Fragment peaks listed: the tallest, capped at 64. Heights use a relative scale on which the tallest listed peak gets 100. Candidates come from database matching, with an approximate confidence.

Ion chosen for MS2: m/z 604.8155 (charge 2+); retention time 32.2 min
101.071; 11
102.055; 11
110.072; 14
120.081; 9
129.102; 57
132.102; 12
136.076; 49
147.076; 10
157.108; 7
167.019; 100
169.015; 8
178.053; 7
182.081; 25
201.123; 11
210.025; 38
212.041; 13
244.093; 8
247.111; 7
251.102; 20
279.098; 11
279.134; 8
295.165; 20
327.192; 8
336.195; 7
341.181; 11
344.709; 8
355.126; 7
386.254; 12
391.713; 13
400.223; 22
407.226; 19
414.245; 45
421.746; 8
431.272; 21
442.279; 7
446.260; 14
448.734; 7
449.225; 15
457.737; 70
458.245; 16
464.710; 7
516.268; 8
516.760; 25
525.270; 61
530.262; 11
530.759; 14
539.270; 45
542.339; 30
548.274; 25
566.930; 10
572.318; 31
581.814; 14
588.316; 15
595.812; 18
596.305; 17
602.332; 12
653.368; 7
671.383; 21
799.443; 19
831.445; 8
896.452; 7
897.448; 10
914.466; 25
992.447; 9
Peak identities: y1 +L 132.102 | y2 +Y 295.165 | b4 414.245 | b5 +K 542.339 | b6 +E 671.383 | b6(2+) 336.195 | b7 +Q 799.443 | b7(2+) 400.223 | b8 +D 914.466 | b8(2+) 457.737 | b9(2+) +Y 539.270 | b6-H2O 653.368 | b6-H2O(2+) 327.192 | b7-NH3(2+) 391.713 | b8-H2O 896.452 | b8-NH3 897.448 | b8-H2O(2+) 448.734 | b8-NH3(2+) 449.225 | b9-H2O(2+) 530.262 | b9-NH3(2+) 530.759 | precursor-H2O(2+) 595.812 | precursor-NH3(2+) 596.305 | internal-QD 244.093 | internal-DY-CO 251.102 | internal-DY 279.098 | immonium Q 101.071 | immonium E 102.055 | immonium Y 136.076
Potential peptides:
  RASVKEQDYL (firm, 99%)
Modifications: none; Formula: C52H85N15O18; Monoisotopic mass: 1207.6197 Da; Share of listed intensity explained: 46%; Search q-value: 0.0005; Source protein: Synaptobrevin homolog YKT6 (YKT6, O15498); Position in protein: 56-65; Taxon: Homo sapiens; Specificity: one end was not made by the enzyme; Residues whose order the peaks leave open: R1-V4

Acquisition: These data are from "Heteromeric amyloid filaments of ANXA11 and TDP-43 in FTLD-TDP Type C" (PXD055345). The sample analysed here came from Homo sapiens. Sample conditions: material: prefrontal cortex, sarkosyl-insoluble filament extract; clinical group: FTLD-TDP type C; extract: sarkosyl-insoluble, chymotrypsin digest; fraction: 1. enzyme=chymotrypsin. The measurements used Q Exactive Plus as the mass spectrometer and HCD for fragmentation.